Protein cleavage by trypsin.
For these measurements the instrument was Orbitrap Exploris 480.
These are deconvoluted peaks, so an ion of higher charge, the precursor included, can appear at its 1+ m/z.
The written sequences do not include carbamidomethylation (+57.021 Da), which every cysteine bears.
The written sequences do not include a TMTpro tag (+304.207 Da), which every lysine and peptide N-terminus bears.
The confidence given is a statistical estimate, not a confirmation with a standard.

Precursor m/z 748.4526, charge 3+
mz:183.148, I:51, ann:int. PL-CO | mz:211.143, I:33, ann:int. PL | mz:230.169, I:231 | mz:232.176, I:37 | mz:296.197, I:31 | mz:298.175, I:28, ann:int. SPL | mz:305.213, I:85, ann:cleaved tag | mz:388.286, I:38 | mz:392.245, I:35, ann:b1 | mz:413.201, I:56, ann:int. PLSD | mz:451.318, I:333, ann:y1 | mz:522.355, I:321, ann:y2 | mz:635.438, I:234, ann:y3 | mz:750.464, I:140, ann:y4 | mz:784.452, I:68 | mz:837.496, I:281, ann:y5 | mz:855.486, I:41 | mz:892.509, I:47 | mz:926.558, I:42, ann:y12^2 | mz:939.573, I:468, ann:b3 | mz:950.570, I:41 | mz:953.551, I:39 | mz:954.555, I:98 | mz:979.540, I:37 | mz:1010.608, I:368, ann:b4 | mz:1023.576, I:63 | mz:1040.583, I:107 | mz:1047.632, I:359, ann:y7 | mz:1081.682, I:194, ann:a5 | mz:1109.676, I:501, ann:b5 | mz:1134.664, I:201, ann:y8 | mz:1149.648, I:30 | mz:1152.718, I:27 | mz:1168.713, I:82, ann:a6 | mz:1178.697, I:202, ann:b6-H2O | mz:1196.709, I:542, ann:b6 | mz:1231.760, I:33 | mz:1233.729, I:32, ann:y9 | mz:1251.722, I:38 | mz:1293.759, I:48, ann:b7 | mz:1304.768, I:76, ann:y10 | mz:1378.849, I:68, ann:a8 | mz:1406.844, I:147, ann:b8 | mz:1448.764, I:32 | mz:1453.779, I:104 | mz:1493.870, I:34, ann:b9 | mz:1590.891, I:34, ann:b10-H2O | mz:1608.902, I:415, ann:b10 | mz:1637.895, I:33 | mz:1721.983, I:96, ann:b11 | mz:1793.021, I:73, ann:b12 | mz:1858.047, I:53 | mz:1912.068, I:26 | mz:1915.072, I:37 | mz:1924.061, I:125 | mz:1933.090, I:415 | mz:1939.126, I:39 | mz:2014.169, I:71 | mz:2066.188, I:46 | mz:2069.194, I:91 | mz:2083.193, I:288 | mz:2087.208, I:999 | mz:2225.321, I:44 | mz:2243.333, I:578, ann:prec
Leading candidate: SKDAVSPLSDLAK
Certainty: 0.99
Other contenders: none
Elemental formula: C81[13C]21H174N18[15N]6O30
Theoretical neutral mass: 2242.3354 Da
Matched intensity: 64%
Cleavages seen: 11 of 12
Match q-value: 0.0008
Observed mass: 2242.336 Da